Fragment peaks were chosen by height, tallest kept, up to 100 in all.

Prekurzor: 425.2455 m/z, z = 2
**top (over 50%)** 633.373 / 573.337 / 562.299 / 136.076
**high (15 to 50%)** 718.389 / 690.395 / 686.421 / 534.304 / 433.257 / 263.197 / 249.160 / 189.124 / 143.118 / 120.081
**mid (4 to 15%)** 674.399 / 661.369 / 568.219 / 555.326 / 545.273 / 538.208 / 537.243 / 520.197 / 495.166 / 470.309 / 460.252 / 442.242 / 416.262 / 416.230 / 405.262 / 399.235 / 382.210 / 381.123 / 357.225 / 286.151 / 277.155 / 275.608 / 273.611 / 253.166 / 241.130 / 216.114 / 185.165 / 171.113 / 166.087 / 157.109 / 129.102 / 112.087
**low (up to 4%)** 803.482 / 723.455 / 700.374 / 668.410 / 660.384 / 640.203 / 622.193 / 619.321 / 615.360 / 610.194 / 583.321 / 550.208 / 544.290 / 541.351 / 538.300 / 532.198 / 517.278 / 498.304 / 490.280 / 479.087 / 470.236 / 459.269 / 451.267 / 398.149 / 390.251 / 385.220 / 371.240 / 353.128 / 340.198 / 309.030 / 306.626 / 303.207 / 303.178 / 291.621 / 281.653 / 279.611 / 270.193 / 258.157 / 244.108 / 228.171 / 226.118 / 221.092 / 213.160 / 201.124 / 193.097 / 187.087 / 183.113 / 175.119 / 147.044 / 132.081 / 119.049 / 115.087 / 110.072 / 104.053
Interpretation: YIREVGL
Confidence: high, 99%
Modified residues: none | Elemental formula: C39H64N10O11 | Calculated mass: 848.4756 Da | Precursor mass error: +1.0 ppm | Explained intensity: 64% | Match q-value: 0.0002 | Species: Caenorhabditis elegans | Precursor neutral mass: 848.476 Da
Fragment ions:
- 189.124: y_2 +GL
- 573.337: y_5 +REV
- 686.421: y_6 +I
- 277.155: b_2 +YI
- 433.257: b_3 +R
- 562.299: b_4 +E
- 281.653: b_4^2+
- 661.369: b_5 +V
- 718.389: b_6 +G
- 171.113: y_2-H2O
- 555.326: y_5-H2O
- 668.410: y_6-H2O
- 416.230: b_3-NH3
- 544.290: b_4-H2O
- 545.273: b_4-NH3
- 700.374: b_6-H2O
- 249.160: a_2
- 405.262: a_3
- 534.304: a_4
- 633.373: a_5
- 690.395: a_6
- 258.157: int. RE-CO
- 270.193: int. IR
- 286.151: int. RE
- 385.220: int. REV
- 399.235: int. IRE
- 442.242: int. REVG
- 498.304: int. IREV
- 112.087: immonium R-NH3
- 136.076: immonium Y

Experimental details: The sample was prepared from Caenorhabditis elegans. The sample: strain: syp-4::ha(ie29); gfp::cosa-1(meIs8); genotype: HA-tagged SYP-4, GFP-tagged COSA-1; material: meiotic nuclei from germline; time: young adult (48 hours after L1); medium: peptone-enriched nematode growth medium with E. coli OP50; treatment: bait: anti-HA antibody (SYP-4::HA); extract: anti-HA immunoprecipitation, in-gel digestion. Enzymatic digestion was performed using chymotrypsin.